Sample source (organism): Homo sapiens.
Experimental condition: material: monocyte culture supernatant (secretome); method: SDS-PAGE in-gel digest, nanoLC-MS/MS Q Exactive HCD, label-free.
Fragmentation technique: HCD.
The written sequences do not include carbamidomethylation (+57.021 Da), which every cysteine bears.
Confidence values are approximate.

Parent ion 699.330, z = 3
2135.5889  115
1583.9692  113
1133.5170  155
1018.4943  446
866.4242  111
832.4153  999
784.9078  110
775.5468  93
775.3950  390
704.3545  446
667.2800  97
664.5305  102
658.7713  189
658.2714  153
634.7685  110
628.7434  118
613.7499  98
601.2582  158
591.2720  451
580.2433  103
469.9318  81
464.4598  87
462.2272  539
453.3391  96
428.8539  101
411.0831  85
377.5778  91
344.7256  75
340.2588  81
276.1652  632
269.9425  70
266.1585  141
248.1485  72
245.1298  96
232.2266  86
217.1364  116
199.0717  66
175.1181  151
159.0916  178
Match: HKPEN[Deamidated]QDIDWGALEGETR, possible, 50%; else HKPENQ[Deamidated]DIDWGALEGETR, unlikely, 35%; else HKPENQDIDWGALEGETR isolated at M+1, unlikely, 15%
Protein: Plastin-2 (LCP1, P13796) | Location: 378-395 | Species: Homo sapiens | Precursor neutral mass: 2094.968 Da
Peak annotations, taking the likeliest candidate:
2135.5889  115 (?)
1583.9692  113 (?)
1133.5170  155 (y10)
1018.4943  446 (y9)
866.4242  111 (?)
832.4153  999 (y8)
784.9078  110 (?)
775.5468  93 (?)
775.3950  390 (y7)
704.3545  446 (y6)
667.2800  97 (?)
664.5305  102 (?)
658.7713  189 (?)
658.2714  153 (?)
634.7685  110 (?)
628.7434  118 (?)
613.7499  98 (?)
601.2582  158 (?)
591.2720  451 (y5)
580.2433  103 (?)
469.9318  81 (?)
464.4598  87 (?)
462.2272  539 (y4)
453.3391  96 (?)
428.8539  101 (?)
411.0831  85 (?)
377.5778  91 (?)
344.7256  75 (?)
340.2588  81 (?)
276.1652  632 (y2)
269.9425  70 (?)
266.1585  141 (b2)
248.1485  72 (b2-H2O)
245.1298  96 (?)
232.2266  86 (?)
217.1364  116 (?)
199.0717  66 (?)
175.1181  151 (y1)
159.0916  178 (Imm-W)